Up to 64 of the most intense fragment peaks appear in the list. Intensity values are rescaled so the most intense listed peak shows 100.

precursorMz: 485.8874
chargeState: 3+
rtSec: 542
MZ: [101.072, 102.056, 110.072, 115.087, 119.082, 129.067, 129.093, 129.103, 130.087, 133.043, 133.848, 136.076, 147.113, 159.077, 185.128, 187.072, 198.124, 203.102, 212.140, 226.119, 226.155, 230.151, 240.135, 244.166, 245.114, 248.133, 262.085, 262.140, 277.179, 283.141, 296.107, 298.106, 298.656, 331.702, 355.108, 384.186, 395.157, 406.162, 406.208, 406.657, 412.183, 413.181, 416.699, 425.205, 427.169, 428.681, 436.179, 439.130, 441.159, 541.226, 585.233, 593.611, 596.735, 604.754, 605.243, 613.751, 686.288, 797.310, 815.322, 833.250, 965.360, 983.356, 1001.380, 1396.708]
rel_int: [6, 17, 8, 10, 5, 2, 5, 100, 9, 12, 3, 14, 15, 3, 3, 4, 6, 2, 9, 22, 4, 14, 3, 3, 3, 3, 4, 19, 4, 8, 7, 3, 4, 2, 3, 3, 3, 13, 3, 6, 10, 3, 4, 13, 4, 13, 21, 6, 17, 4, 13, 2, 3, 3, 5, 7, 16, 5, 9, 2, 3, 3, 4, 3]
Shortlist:
- TKPQGEETC(cam)YDK - 99%
Modifications: carbamidomethylation on C9 | Theoretical neutral mass: 1454.6348 Da | Precursor error: +3.8 ppm | Bond coverage: 8 of 11 | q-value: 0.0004
Fragment ions:
y1 147.113
y2 262.140
y3 425.205
y4 585.233
y5 686.288
y6 815.322
y8 1001.380
y10 2+ 613.751
b2 230.151
y1-H2O 129.103
y1-NH3 130.087
y2-NH3 245.114
y6-H2O 797.310
y10-H2O 2+ 604.754
y10-NH3 2+ 605.243
b2-H2O 212.140
b5-NH3 2+ 248.133
internal PQG 283.141
internal PQGE 412.183
internal C(cam)YD 439.130
internal PQGEE 541.226
imm(Q) 101.072
imm(E) 102.056
imm(C(cam)) 133.043
imm(Y) 136.076

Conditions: Sample organism: Salmo salar. The sample: material: blood serum. The digesting enzyme was trypsin. Instrument = Q Exactive; fragmentation = HCD.